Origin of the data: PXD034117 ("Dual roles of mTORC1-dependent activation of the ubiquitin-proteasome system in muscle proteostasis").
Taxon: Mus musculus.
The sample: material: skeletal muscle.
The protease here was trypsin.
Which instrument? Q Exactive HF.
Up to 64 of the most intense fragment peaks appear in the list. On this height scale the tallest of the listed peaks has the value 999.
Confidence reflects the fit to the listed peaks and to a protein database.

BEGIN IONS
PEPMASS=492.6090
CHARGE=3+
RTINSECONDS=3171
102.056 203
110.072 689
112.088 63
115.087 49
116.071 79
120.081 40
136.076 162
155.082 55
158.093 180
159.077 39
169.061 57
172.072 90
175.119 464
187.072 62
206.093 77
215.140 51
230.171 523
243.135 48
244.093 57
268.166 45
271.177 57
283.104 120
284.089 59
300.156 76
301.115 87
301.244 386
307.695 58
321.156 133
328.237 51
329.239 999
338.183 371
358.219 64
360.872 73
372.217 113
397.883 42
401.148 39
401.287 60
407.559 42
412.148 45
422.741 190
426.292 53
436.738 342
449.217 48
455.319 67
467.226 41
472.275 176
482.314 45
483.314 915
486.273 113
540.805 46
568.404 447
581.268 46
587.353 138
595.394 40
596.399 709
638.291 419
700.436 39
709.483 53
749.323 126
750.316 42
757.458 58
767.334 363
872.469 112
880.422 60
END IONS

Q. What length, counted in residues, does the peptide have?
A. Peptide length = 11 residues.

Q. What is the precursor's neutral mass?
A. 1474.805 Da, from (m/z − 1.00728) × 3.

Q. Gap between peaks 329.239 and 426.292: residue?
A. The spacing comes out at 97.053. That corresponds to proline (P), residue mass 97.053.

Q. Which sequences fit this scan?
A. [+229.1629]-VPGLIEGNEYR
Probability correct: 99%
Other contenders: nothing close

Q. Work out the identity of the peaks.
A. 175.119 y1 +R, 338.183 y2 +Y, 467.226 y3 +E, 581.268 y4 +N, 638.291 y5 +G, 767.334 y6 +E, 880.422 y7 +I, 329.239 b1 +[+229.1629]-V, 426.292 b2 +P, 483.314 b3 +G, 596.399 b4 +L, 709.483 b5 +I, 158.093 y1-NH3, 321.156 y2-NH3, 449.217 y3-H2O, 749.323 y6-H2O, 301.244 a1, 455.319 a3, 568.404 a4, 155.082 internal-PG, 159.077 internal-EG-CO, 169.061 internal-EG-H2O, 172.072 internal-GN, 187.072 internal-EG, 215.140 internal-IE-CO, 243.135 internal-IE, 244.093 internal-NE, 268.166 internal-PGL, 283.104 internal-EGN-H2O, 300.156 internal-IEG, 301.115 internal-EGN, 102.056 imm(E), 112.088 imm(R-NH3), 136.076 imm(Y), 230.171 cleaved tag

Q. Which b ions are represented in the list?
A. b1, b2, b3, b4 and b5.

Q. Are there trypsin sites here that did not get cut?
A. There are none.

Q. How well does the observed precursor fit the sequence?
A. The theoretical value, m/z 492.6067, yields a relative error of +4.7 ppm.